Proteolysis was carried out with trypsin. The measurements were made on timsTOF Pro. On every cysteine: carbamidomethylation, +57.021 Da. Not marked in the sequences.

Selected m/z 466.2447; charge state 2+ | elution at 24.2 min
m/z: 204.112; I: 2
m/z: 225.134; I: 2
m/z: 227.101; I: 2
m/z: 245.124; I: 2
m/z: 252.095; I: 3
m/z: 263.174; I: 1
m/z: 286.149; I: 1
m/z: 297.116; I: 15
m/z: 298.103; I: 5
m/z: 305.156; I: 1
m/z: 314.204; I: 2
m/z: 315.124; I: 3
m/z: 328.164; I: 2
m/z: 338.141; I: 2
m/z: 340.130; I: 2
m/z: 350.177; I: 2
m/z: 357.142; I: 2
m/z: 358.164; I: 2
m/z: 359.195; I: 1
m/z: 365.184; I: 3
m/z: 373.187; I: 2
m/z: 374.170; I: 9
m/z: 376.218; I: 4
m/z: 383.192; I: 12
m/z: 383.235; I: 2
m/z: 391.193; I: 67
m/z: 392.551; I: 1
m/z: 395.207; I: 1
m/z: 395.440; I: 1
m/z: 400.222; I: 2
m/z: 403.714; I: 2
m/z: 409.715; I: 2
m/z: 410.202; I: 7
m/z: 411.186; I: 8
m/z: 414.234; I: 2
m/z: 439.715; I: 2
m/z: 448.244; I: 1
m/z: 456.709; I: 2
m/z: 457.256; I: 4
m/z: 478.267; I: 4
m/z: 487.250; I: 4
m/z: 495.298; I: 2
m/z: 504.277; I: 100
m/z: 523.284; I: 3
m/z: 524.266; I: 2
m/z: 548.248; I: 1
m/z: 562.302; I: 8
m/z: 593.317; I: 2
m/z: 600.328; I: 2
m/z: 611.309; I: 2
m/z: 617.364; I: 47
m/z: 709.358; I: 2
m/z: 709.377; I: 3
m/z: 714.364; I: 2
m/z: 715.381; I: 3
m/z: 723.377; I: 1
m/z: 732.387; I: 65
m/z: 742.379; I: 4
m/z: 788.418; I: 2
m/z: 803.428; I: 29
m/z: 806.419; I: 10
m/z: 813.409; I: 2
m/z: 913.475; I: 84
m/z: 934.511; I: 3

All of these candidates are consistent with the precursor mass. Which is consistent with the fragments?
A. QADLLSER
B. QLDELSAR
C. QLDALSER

Option: A; peptide: QADLLSER. Number of matched b and y ions: 6 for A, 1 for B and 3 for C.

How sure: 99%
Peak labels:
286.15,y2-H2O
297.12,b3-H2O
298.10,b3-NH3
314.20,internal LLS
315.12,b3
373.19,y3-H2O
374.17,y3-NH3
391.19,y3
410.20,b4-H2O
411.19,b4-NH3
487.25,y4-NH3
504.28,y4
523.28,b5-H2O
524.27,b5-NH3
600.33,y5-NH3
611.31,b6-NH3
617.36,y5
714.36,y6-H2O
732.39,y6
803.43,y7